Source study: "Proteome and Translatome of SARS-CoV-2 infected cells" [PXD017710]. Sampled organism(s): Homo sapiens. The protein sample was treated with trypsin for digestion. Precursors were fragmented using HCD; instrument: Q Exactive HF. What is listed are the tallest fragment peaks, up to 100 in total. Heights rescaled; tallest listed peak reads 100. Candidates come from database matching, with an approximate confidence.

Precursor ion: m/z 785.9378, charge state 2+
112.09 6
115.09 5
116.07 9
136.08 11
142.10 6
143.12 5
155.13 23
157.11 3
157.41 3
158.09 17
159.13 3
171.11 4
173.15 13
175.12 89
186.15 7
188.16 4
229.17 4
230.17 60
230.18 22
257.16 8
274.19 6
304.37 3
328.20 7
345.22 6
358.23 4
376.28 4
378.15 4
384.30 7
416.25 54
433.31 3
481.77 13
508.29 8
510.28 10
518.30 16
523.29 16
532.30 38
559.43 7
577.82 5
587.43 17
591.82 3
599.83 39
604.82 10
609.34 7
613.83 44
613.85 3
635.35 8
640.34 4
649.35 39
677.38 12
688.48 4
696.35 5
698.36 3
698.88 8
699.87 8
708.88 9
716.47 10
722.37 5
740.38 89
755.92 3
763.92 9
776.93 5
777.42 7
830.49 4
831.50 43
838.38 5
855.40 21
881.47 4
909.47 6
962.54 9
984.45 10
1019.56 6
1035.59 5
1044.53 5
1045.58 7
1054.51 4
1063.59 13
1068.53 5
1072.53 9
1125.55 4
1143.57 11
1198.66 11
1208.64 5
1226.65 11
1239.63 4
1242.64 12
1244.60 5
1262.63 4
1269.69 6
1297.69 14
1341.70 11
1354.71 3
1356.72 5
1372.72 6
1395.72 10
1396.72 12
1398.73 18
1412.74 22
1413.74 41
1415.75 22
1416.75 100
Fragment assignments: y_1 (175.12) | y_2 (274.19) | y_3 (345.22) | y_4 (508.29) | y_5 (609.34) | y_6 (740.38) | y_7 (855.40) | y_8 (984.45) | b_1 (587.43) | b_2 (716.47) | b_3 (831.50) | b_4 (962.54) | b_4++ (481.77) | b_5 (1063.59) | b_5++ (532.30) | b_6 (1226.65) | b_6++ (613.83) | b_7 (1297.69) | b_7++ (649.35) | b_8++ (698.88) | y_1-H2O (157.11) | y_1-NH3 (158.09) | y_2-NH3 (257.16) | y_3-NH3 (328.20) | y_6-H2O (722.37) | y_7-NH3 (838.38) | b_5-H2O (1045.58) | b_5-H2O++ (523.29) | b_6-H2O (1208.64) | b_6-H2O++ (604.82) | b_7-H2O++ (640.34) | a_1 (559.43) | a_2 (688.48) | a_5 (1035.59) | a_6 (1198.66) | a_7 (1269.69) | precursor-H2O++ (776.93) | precursor-NH3++ (777.42) | internal AV-CO (143.12) | internal AV (171.11) | immonium R-NH3 (112.09) | immonium Y (136.08) | tag ion (230.17)
Peptide call: [TMT6plex]-K[TMT6plex]EDMTYAVR
Reliability: near certain, 99%
Modified residues: a TMT 6/10/11-plex tag on the N-terminus and a TMT 6/10/11-plex tag on K1 | Chemical formula: C63[13C]8H117N15[15N]2O20S | Calculated monoisotopic mass: 1569.8591 Da | Matched intensity: 53% | Backbone bonds with an ion: 8 of 8 | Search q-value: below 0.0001 | Protein: Serine/arginine-rich splicing factor 1 (SRSF1, Q07955) | Location: 165-173 | Order not fixed by the main ion series: none